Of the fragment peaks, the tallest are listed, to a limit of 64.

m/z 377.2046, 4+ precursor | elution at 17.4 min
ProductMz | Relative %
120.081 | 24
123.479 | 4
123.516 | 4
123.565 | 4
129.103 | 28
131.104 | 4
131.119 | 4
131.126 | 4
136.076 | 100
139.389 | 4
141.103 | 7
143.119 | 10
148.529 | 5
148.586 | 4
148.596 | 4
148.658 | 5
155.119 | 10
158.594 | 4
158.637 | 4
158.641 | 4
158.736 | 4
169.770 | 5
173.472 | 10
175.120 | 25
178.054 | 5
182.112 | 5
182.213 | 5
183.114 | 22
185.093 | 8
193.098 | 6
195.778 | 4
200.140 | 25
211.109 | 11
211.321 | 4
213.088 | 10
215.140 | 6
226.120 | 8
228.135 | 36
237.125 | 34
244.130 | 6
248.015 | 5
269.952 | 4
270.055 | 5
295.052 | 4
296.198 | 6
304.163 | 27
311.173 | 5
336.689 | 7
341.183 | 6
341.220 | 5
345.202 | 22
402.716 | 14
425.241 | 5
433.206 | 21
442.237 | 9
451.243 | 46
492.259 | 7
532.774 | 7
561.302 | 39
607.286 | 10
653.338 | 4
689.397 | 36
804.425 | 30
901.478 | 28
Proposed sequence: LNITYPDKKEER
ID confidence: 0.99
Close rivals: n/a
Modifications: none; Molecular formula: C66H108N18O22; Monoisotopic mass: 1504.7886 Da; Precursor error: +0.5 ppm; Bond coverage: 10 of 11; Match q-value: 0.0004; Source protein: MoxR-like ATPase in aerotolerance operon (KsCSTR_19160, Q1Q2G9); Residues: 181-192; Species: Kuenenia stuttgartiensis; Residues whose order the peaks leave open: L1-N2
Ion assignments: 175.120 y1; 304.163 y2; 433.206 y3; 561.302 y4; 689.397 y5; 345.202 y5^2; 804.425 y6; 402.716 y6^2; 901.478 y7; 451.243 y7^2; 532.774 y8^2; 228.135 b2; 341.220 b3; 336.689 y5-NH3^2; 442.237 y7-H2O^2; 211.109 b2-NH3; 425.241 b4-NH3; 200.140 a2; 185.093 PD-CO internal; 213.088 PD internal; 215.140 IT internal; 244.130 DK internal; 341.183 PDK internal; 136.076 Y immonium

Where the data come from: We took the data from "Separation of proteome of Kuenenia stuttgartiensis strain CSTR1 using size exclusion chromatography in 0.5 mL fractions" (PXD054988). Derived from Candidatus Kuenenia stuttgartensis. French press lysis, SEC (Superdex 200, 100 mM ammonium bicarbonate), GAPDH internal standard, DTT/IAA, trypsin digestion, C18 desalting, nano-LC-MS/MS on Orbitrap Fusion, 60 min gradient. Experimental condition: run type: fraction series; strain: CSTR1; material: cell extract; extract: size exclusion fraction F18 (0.5 mL); fraction: F18. The proteins were cleaved with trypsin. Tandem mass spectra were obtained on Orbitrap Fusion by means of HCD fragmentation.